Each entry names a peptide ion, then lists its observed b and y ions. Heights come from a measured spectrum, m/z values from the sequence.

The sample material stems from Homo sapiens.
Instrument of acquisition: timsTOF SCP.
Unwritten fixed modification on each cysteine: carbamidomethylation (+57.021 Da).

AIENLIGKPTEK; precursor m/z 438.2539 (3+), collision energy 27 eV
276.155,622 = y_2
386.732,736 = y_7^2
428.214,604 = b_4
443.274,245 = y_8^2
474.256,682 = y_4
500.295,532 = y_9^2
564.817,371 = y_10^2
602.351,335 = y_5
621.359,520 = y_11^2
654.382,209 = b_6
659.372,927 = y_6
772.456,999 = y_7
885.540,425 = y_8
936.551,227 = b_9
999.583,479 = y_9

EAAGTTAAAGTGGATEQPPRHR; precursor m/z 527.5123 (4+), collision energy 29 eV
312.178,467 = y_2
460.246,782 = y_7^2
510.770,592 = y_8^2
546.289,646 = y_9^2
574.800,657 = y_10^2
602.278,527 = b_7
603.310,999 = y_11^2
662.385,494 = y_5
673.315,49 = b_8
682.345,423 = y_13^2
717.863,369 = y_14^2
753.382,467 = y_15^2
801.374,49 = b_10

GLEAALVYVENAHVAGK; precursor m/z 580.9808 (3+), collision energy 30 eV
275.171,488 = y_3
300.155,604 = b_3
371.193,767 = b_4
462.749,441 = y_9^2
544.280,999 = y_10^2
582.336,681 = y_6
593.814,767 = y_11^2
650.356,790 = y_12^2
685.875,705 = y_13^2
825.421,728 = y_8
924.490,596 = y_9
1087.553,201 = y_10

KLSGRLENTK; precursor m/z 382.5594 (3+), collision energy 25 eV
248.160,598 = y_2
409.230,743 = y_7^2
452.746,361 = y_8^2
491.246,223 = y_4
500.283,999 = b_9^2
509.288,789 = y_9^2
542.341,493 = b_5
817.453,493 = y_7
898.510,66 = b_8
904.485,683 = y_8

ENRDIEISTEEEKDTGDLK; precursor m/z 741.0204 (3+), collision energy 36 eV
260.197,372 = y_2
267.150,116 = y_5^2
379.177,999 = b_6^2
400.194,322 = b_3
533.293,291 = y_5
676.315,358 = y_12^2
757.348,273 = b_6
895.408,327 = b_15^2
981.432,296 = b_17^2
1037.974,703 = b_18^2